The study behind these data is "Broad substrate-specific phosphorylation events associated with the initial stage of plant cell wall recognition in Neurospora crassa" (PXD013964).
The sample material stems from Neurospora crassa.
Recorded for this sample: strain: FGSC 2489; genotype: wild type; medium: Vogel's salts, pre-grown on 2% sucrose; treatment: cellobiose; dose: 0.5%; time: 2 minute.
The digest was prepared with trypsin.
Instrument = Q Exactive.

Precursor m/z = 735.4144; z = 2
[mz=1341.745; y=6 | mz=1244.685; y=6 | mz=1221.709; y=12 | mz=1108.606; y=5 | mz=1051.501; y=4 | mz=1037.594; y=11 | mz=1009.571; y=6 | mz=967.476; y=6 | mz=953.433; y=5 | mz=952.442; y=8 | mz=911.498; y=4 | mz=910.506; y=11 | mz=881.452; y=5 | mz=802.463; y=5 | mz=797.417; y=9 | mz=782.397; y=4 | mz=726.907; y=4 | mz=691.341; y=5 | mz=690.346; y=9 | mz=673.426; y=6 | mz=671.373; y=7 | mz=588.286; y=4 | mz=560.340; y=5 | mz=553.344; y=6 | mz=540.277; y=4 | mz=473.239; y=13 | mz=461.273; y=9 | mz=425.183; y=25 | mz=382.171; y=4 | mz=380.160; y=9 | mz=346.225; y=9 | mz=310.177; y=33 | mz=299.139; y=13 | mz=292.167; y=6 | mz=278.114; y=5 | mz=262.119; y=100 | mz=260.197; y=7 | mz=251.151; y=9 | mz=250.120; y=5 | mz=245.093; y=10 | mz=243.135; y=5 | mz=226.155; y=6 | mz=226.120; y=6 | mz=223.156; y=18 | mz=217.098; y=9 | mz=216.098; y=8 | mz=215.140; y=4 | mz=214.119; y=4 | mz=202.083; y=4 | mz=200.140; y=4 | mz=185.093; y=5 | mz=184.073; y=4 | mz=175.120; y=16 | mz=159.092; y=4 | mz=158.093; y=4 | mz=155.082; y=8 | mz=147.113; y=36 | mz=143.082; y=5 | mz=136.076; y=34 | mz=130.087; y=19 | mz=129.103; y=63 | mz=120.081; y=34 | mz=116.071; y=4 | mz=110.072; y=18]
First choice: KPGASNLELVNSLK (confidence 0.90)
Calculated monoisotopic mass: 1468.8249 Da
Precursor mass error: -7.3 ppm
Intensity explained: 28%
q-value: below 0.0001
Taxon: Neurospora crassa
Neutral mass: 1468.814 Da
Residues whose order the peaks leave open: G3-L7, N11-S12
Matched peaks:
147.11 → y1
260.20 → y2
461.27 → y4
560.34 → y5
673.43 → y6
802.46 → y7
1244.69 → y12
1341.75 → y13
671.37 → y13++
226.16 → b2
797.42 → b8
910.51 → b9
1009.57 → b10
129.10 → y1-H2O
130.09 → y1-NH3
726.91 → parent-NH3++